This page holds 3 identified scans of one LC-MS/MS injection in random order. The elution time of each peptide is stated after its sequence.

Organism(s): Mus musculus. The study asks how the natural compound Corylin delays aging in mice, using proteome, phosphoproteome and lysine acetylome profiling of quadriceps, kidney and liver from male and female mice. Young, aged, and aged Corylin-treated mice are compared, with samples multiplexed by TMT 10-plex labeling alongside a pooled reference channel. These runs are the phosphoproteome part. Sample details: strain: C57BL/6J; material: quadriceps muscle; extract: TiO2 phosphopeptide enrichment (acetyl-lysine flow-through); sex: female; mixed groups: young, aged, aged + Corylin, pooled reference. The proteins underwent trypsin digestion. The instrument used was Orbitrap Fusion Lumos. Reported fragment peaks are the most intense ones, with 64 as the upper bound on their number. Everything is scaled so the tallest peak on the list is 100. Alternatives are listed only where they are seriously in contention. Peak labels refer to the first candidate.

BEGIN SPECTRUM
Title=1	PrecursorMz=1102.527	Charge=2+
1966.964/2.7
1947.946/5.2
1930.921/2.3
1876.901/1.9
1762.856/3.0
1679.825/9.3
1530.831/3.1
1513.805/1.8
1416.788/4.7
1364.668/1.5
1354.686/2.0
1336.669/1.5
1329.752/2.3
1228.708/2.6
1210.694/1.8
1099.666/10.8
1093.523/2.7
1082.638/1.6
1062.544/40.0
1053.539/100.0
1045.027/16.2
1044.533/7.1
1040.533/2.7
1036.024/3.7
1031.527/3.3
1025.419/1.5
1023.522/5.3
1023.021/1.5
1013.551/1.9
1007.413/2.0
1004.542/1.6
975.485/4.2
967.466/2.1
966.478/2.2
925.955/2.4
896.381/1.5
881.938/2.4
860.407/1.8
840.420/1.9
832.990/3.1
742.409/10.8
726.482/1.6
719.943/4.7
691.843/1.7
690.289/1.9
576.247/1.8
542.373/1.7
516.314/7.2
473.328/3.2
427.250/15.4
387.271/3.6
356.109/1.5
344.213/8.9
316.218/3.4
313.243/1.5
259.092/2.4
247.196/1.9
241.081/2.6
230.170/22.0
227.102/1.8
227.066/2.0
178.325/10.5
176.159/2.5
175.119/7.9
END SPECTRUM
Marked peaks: y1 = 175.119, y3 = 387.271, y4 = 516.314, y6 = 742.409, y7 = 1099.666, y8 = 1228.708, y9 = 1329.752, y10 = 1416.788, y11 = 1530.831, y12 = 1679.825, y12^2+ = 840.420, b1 = 344.213, y7-17 = 1082.638, y8-18 = 1210.694, y11-17 = 1513.805, y13-98 = 1762.856, y13-98^2+ = 881.938, b2-98 = 427.250, b3-98 = 576.247, b4-98 = 690.289, b7-98 = 1007.413, b8-98 = 1364.668, b11-98^2+ = 860.407, b13-98^2+ = 966.478, a1 = 316.218, prec-98^2+ = 1053.539, prec-18^2+ = 1093.523, int. PE = 227.102, int. EE-18 = 241.081, int. EE = 259.092, tag ion = 230.170
Candidates, best first:
1. (tmt)-NT(ph)C(mmts)NSTEK(tmt)PEELVR: 99%
RT (min): 46.2

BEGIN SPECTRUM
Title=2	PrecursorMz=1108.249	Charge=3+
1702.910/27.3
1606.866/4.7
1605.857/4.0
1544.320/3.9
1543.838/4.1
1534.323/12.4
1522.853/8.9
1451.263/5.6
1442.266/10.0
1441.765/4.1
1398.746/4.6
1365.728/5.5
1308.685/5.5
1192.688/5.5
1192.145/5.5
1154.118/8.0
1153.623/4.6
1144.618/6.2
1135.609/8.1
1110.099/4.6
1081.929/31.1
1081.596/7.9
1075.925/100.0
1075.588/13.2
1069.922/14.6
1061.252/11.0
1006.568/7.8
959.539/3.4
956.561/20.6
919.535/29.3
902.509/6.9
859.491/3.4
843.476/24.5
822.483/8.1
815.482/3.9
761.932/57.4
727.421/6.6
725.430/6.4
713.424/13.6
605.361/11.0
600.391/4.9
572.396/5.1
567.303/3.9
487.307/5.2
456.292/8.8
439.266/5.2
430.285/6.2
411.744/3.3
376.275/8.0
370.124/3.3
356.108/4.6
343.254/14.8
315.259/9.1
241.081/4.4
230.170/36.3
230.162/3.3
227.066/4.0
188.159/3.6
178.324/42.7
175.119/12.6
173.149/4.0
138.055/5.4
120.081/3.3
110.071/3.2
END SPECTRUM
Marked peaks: y1 = 175.119, y4 = 456.292, y7 = 725.430, y8 = 822.483, y8^2+ = 411.744, y9 = 919.535, y10 = 1006.568, y13 = 1308.685, y16 = 1605.857, y17 = 1702.910, b1 = 343.254, b2 = 430.285, b3 = 487.307, b4 = 600.391, b6 = 843.476, b7 = 956.561, b9^2+ = 605.361, b11^2+ = 727.421, y4-17 = 439.266, y9-17 = 902.509, y28-98^2+ = 1441.765, b9-17 = 1192.688, b12-98 = 1522.853, b12-98^2+ = 761.932, b19-98^2+ = 1110.099, b20-98^2+ = 1153.623, a1 = 315.259, a4 = 572.396, a6 = 815.482, prec-98^3+ = 1075.588, F immonium = 120.081, tag ion = 230.170, b20-98^2+ isotope = 1154.118, y28-98^2+ isotope = 1442.266, y16 isotope = 1606.866
Candidates, best first:
1. (tmt)-LSGINEIPRPFS(ph)PPVTSNTSPPPTAPLAR: 99%
RT (min): 67.8

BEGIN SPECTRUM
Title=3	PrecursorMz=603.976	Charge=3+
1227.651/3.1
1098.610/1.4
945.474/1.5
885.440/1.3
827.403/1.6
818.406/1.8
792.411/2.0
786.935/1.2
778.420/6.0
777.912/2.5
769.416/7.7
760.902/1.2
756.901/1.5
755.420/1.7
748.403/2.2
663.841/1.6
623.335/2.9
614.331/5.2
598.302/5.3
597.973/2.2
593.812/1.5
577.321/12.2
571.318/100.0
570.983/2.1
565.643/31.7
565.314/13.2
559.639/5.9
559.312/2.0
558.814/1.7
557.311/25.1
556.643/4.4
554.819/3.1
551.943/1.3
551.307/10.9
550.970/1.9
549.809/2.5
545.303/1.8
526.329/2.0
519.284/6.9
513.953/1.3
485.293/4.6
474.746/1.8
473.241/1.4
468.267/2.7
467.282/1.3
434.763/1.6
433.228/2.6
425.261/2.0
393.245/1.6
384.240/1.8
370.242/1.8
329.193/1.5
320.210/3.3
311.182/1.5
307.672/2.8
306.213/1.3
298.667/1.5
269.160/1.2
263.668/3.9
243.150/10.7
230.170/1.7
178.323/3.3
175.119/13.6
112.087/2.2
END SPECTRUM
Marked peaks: y1 = 175.119, y4 = 485.293, y4^2+ = 243.150, y5 = 614.331, y5^2+ = 307.672, y8 = 945.474, y8^2+ = 473.241, y10^2+ = 593.812, b5^2+ = 433.228, b12^2+ = 818.406, y4-18 = 467.282, y4-17 = 468.267, y5-18^2+ = 298.667, y7-17 = 827.403, y12-98^2+ = 663.841, b3-98 = 526.329, b3-98^2+ = 263.668, b4-98^2+ = 320.210, b5-98^2+ = 384.240, b6-98^2+ = 434.763, b6-18^2+ = 474.746, b8-98 = 1098.610, b8-98^2+ = 549.809, b9-98 = 1227.651, b12-98^2+ = 769.416, prec-98^3+ = 571.318, prec-18^3+ = 597.973, prec-17^3+ = 598.302, int. PGR = 311.182, R-17 immonium = 112.087, tag ion = 230.170
Candidates, best first:
1. (tmt)-RAS(ph)LQTTEEPGRR: 99%
RT (min): 18.2